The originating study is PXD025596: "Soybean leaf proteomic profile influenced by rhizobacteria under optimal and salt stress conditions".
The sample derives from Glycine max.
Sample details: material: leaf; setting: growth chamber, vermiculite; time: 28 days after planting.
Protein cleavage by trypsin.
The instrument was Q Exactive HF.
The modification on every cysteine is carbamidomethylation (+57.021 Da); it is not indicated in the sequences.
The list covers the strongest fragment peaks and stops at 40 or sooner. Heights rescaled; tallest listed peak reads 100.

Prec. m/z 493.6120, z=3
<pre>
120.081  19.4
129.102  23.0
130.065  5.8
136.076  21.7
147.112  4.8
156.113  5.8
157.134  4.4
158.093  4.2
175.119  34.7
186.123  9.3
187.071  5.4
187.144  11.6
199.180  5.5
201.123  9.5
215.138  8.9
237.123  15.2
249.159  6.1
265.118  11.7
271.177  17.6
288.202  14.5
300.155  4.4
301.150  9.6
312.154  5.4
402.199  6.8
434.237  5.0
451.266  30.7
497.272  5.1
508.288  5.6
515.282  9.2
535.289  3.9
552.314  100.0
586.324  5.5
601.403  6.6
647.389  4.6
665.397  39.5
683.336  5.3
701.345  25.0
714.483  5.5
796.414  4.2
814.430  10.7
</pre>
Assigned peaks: 136.076 Imm-Y; 158.093 y1-NH3; 175.119 y1; 186.123 b2; 187.071 int. AD; 187.144 int. TI-CO; 215.138 int. TI; 237.123 int. TY-CO; 265.118 int. TY; 271.177 y2-NH3; 288.202 y2; 300.155 int. IAD; 301.150 b3; 402.199 b4; 434.237 y3-NH3; 451.266 y3; 497.272 b5-H2O; 515.282 b5; 535.289 y4-NH3; 552.314 y4; 586.324 b6; 647.389 y5-H2O; 665.397 y5; 683.336 b7-H2O; 701.345 b7; 796.414 b8-H2O; 814.430 b8
Proposed peptide: GKDTIADIITYIR [0.98]
Formula: C66H111N17O21 | Monoisotopic mass: 1477.8140 Da | Mass error: +0.1 ppm | Cleavages seen: 11 of 12 | Source protein: Small ribosomal subunit protein uS8c (rps8, Q2PMQ0) | Position in protein: 2-14 | Protein's organism: Glycine max | Precursor neutral mass: 1477.814 Da | Residues the ladder does not order: G1-K2